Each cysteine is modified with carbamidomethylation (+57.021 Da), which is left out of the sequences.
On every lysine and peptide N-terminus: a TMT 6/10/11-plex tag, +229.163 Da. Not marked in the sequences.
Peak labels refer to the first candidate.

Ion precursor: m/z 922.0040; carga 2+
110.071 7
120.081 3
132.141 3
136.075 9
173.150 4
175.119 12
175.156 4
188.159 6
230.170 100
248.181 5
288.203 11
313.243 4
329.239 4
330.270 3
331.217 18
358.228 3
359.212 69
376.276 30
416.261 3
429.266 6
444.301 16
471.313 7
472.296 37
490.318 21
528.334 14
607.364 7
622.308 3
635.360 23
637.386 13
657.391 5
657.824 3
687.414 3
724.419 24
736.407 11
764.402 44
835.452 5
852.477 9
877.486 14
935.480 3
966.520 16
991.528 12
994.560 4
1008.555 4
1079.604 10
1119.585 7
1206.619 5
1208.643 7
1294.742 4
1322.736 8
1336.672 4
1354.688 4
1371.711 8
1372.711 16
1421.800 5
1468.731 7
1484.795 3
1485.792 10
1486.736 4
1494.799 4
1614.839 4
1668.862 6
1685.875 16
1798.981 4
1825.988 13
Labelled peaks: 376.28 = y1 | 490.32 = y2 | 637.39 = y3 | 724.42 = y4 | 852.48 = y5 | 966.52 = y6 | 1079.60 = y7 | 1208.64 = y8 | 1371.71 = y9 | 1484.80 = y10 | 359.21 = b1 | 472.30 = b2 | 635.36 = b3 | 764.40 = b4 | 877.49 = b5 | 991.53 = b6 | 1119.59 = b7 | 1206.62 = b8 | 835.45 = y5-NH3 | 1354.69 = y9-NH3 | 1336.67 = b9-NH3 | 331.22 = a1 | 444.30 = a2 | 607.36 = a3 | 736.41 = a4 | 120.08 = imm. F | 136.08 = imm. Y | 230.17 = tag ion
Leading candidate: EIYELNQSFNK [0.99]
Chemical formula: C78[13C]8H133N17[15N]2O25
Monoisotopic mass: 1841.9929 Da
Error: +0.3 ppm
Intensity explained: 70%
Backbone bonds with an ion: 10 of 10
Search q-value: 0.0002
Protein's organism: Staphylococcus aureus
Observed mass: 1841.993 Da
Order not fixed by the main ion series: none

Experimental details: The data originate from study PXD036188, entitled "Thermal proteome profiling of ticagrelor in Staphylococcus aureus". Sampled organism(s): Staphylococcus aureus. Conditions of this sample: tmt mix: ticagrelor doses and temperatures (2D thermal proteome profiling). The proteins underwent trypsin digestion. Instrument for these spectra: Q Exactive.